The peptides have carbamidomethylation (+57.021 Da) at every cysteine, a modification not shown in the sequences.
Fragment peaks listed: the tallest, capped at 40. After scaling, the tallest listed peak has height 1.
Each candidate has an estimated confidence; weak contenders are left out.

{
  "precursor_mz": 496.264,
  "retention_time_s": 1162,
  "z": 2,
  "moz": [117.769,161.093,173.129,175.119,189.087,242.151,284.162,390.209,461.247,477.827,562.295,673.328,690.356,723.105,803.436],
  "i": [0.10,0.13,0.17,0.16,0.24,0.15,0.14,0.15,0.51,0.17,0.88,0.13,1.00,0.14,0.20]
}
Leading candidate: TSIQTQSAR
Estimated confidence: high, 99%
Lower-ranked matches: none found
Molecular formula: C39H70N14O16
Calculated mass: 990.5094 Da
Cleavages seen: 5 of 8
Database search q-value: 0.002
Protein: RSD-2 domain-containing protein (rsd-2, Q9XUE3)
Protein positions: 522-530
Species: Caenorhabditis elegans
Observed mass: 990.513 Da
Peak assignments: a2 at 161.09, y1 at 175.12, b2 at 189.09, int(IQ) at 242.15, b3-H2O at 284.16, y4 at 461.25, y5 at 562.30, y6-NH3 at 673.33, y6 at 690.36, y7 at 803.44

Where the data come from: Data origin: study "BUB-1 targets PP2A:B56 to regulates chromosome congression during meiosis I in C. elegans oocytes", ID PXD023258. The analysed material came from Caenorhabditis elegans. GFP-nanobody immunoprecipitation of GFP::BUB-1 from embryo lysate; SDS-PAGE, in-gel DTT/IAA reduction-alkylation and trypsin digestion; Zr-IMAC phosphopeptide enrichment; nanoLC C18 on Q Exactive Plus, DDA top 15; Mascot search. Sample conditions: material: embryo extract; genotype: endogenous GFP-tagged BUB-1; treatment: GFP nanobody pull-down. The peptides result from digestion with trypsin. Mass spectrometer: Q Exactive Plus.